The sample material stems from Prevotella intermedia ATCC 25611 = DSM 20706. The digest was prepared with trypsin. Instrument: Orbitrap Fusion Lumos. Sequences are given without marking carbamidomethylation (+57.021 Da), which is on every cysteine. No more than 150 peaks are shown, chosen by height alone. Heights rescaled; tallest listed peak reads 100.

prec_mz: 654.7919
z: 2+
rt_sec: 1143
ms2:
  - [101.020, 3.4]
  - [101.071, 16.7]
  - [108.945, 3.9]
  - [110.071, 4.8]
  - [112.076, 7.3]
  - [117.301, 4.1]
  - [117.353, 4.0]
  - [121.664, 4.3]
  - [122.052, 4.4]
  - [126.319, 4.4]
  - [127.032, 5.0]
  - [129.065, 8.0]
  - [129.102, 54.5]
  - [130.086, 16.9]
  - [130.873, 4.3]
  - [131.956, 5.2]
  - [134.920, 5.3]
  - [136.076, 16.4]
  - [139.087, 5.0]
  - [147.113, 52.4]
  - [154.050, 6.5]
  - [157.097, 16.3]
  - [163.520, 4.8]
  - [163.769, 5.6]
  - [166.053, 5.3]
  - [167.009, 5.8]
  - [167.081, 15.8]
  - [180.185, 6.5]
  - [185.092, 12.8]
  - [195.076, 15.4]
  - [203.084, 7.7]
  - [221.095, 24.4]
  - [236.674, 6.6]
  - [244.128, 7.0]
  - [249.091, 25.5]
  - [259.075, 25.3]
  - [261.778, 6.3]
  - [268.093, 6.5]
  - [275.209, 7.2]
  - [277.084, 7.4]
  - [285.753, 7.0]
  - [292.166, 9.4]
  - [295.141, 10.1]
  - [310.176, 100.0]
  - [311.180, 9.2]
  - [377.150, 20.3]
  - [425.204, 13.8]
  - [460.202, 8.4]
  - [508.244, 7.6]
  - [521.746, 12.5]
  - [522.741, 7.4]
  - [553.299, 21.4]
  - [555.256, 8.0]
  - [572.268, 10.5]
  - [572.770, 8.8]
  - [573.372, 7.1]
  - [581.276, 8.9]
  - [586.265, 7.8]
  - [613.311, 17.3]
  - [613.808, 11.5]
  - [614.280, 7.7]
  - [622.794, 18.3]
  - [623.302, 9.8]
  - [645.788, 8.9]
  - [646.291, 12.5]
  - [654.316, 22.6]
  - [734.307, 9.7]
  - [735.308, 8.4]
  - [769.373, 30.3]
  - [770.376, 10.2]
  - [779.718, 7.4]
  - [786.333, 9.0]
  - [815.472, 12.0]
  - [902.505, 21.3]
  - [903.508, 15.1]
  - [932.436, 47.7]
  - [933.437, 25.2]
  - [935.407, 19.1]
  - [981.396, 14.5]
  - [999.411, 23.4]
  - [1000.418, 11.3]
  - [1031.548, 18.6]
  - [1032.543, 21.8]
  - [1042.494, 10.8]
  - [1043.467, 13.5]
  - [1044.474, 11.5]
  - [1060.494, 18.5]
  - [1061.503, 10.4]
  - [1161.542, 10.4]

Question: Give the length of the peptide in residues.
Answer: The peptide is 10 residues long.

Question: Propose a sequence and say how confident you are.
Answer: M[+15.9949]TQYTDKDYK (0.99)

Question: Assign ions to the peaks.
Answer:
  101.071 imm Q
  129.102 y1-H2O
  130.086 y1-NH3
  136.076 imm Y
  147.113 y1
  185.092 b2-CH4SO
  221.095 a2
  244.128 internal DK
  249.091 b2
  292.166 y2-H2O
  310.176 y2
  311.180 y2 M+1
  377.150 b3
  425.204 y3
  460.202 internal TDKD
  508.244 internal YTDK
  521.746 y8-H2O 2+
  553.299 y4
  572.268 y9-H2O 2+
  572.770 y9-H2O 2+ M+1
  581.276 y9 2+
  622.794 prec-CH4SO 2+
  623.302 prec-CH4SO 2+ M+1
  645.788 prec-H2O 2+
  646.291 prec-H2O 2+ M+1
  769.373 y6
  770.376 y6 M+1
  932.436 y7
  933.437 y7 M+1
  935.407 b8-CH4SO
  981.396 b8-H2O
  999.411 b8
  1000.418 b8 M+1
  1042.494 y8-H2O
  1043.467 y8-NH3
  1044.474 y8-NH3 M+1
  1060.494 y8
  1061.503 y8 M+1
  1161.542 y9

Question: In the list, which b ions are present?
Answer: b2, b3 and b8.

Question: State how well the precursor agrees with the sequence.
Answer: Computed m/z 654.7925, giving -0.9 ppm error.

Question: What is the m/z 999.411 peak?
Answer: m/z 999.411, ion b8, the first 8 residues (MTQYTDKD), charge 1+.

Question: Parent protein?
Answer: 2-oxoacid:ferredoxin oxidoreductase subunit beta (CTI16_08245, A0A1P8JJ10), residues 1 to 10; it is shared, with other genes numbering 8.